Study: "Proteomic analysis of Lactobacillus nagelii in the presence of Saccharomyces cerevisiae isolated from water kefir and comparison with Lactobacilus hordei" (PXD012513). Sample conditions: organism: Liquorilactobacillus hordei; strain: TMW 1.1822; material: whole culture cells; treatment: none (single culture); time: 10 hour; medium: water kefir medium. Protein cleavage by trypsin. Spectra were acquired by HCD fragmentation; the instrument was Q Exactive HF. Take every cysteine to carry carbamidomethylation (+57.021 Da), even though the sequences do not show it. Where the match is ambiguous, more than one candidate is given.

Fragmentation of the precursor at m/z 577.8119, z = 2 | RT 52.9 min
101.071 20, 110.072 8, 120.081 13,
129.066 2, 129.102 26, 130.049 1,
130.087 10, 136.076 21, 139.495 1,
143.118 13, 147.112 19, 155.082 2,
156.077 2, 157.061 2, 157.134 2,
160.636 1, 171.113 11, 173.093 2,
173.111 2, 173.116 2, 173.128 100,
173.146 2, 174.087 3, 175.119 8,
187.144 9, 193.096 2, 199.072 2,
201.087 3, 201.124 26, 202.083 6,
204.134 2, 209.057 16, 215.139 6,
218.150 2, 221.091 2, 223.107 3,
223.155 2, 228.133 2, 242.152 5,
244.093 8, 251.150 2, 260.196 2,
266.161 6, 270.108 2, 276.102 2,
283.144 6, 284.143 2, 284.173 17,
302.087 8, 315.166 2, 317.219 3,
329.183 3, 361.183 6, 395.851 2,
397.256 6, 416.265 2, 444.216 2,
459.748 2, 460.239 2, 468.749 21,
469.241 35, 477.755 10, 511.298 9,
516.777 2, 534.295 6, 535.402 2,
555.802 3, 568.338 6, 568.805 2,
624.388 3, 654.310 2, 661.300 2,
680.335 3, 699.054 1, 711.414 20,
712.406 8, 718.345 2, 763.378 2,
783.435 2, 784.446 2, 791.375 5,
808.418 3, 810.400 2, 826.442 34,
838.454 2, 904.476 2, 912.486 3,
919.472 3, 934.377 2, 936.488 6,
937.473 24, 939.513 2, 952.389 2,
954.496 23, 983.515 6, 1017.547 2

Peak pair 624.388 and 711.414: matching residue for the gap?
Taking the difference yields 87.026, in agreement with serine (S), residue mass 87.032.

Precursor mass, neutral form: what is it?
A neutral mass of 1153.609 Da follows from (m/z − 1.00728) × 2.

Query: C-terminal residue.
The residue is lysine (K).

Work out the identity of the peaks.
147.112 [y1]; 284.173 [y2]; 397.256 [y3]; 511.298 [y4]; 624.388 [y5]; 711.414 [y6]; 826.442 [y7]; 954.496 [y8]; 477.755 [y8(2+)]; 534.295 [y9(2+)]; 201.124 [b2]; 329.183 [b3]; 444.216 [b4]; 129.102 [y1-H2O]; 130.087 [y1-NH3]; 266.161 [y2-H2O]; 936.488 [y8-H2O]; 937.473 [y8-NH3]; 468.749 [y8-H2O(2+)]; 469.241 [y8-NH3(2+)]; 173.128 [a2]; 568.805 [parent-H2O(2+)]; 223.155 [int LH-CO]; 228.133 [int LN]; 242.152 [int LQ]; 244.093 [int QD]; 251.150 [int LH]; 315.166 [int SLN]; 101.071 [imm(Q)]; 110.072 [imm(H)]

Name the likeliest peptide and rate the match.
1) SLQDSLNLHK | very strong

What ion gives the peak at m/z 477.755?
The annotation at m/z 477.755 is y8(2+), which stands for the last 8 residues (QDSLNLHK), charge 2+.

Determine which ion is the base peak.
The peak at m/z 173.128 comes from a2, that is, the first 2 residues (SL), charge 1+, minus CO.

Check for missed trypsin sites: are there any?
None present.